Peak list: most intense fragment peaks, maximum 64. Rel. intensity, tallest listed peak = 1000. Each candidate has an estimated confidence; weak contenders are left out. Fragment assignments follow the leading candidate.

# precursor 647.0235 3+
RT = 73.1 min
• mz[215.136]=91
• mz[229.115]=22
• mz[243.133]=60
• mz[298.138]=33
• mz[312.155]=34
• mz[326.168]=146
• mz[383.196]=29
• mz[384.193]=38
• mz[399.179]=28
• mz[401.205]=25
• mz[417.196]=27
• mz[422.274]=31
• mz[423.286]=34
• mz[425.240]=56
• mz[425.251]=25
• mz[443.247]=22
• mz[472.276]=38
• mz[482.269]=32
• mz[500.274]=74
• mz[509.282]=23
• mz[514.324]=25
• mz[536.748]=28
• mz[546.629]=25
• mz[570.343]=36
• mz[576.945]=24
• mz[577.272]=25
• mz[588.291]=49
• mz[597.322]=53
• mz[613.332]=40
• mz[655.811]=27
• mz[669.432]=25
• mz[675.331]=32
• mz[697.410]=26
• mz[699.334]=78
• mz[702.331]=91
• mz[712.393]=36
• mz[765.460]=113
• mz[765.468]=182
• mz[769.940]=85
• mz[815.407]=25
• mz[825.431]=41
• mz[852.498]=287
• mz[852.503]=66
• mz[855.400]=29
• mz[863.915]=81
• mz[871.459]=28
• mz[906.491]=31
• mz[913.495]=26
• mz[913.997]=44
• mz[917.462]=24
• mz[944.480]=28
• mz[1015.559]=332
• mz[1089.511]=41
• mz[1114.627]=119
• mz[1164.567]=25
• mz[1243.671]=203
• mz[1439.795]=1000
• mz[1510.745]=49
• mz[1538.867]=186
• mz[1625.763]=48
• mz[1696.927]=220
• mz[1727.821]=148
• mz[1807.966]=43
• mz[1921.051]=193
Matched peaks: 422.274 [y3], 765.468 [y6], 852.498 [y7], 1015.559 [y8], 1114.627 [y9], 1243.671 [y10], 1439.795 [y12], 1538.867 [y13], 769.940 [y13^2], 1696.927 [y15], 913.495 [y16^2], 243.133 [b2], 401.205 [b4], 500.274 [b5], 597.322 [b6], 825.431 [b8], 613.332 [y10-H2O^2], 1807.966 [y16-H2O], 312.155 [b3-H2O], 383.196 [b4-H2O], 482.269 [b5-H2O], 906.491 [b9-H2O], 215.136 [a2], 472.276 [a5], 425.240 [VPVE internal], 675.331 [PVEVYS internal], 913.997 [y16^2 13C]
Leading candidate: LESAVPVEVYSPVFFKK (99%)
Modifications: none; Theoretical neutral mass: 1938.0503 Da; Matched intensity: 65%; Cleavages seen: 11 of 16; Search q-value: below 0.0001; Source protein: TonB-dependent receptor, plug (Fjoh_0928, A5FLE9); Position in protein: 116-132; Order not fixed by the main ion series: S3-A4, P12-F14, F15-K17
Likely co-fragmented peptide: LVTDLSFGYQINEHFR [z=3] - 588.291 [y4], 702.331 [y5], 1510.745 [y12], 1625.763 [y13]

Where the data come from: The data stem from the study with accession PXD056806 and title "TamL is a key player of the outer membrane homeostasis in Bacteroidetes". Taxonomy: Flavobacterium johnsoniae. Sample conditions: medium: CYE medium. Digested with trypsin. The spectra were recorded on timsTOF Pro.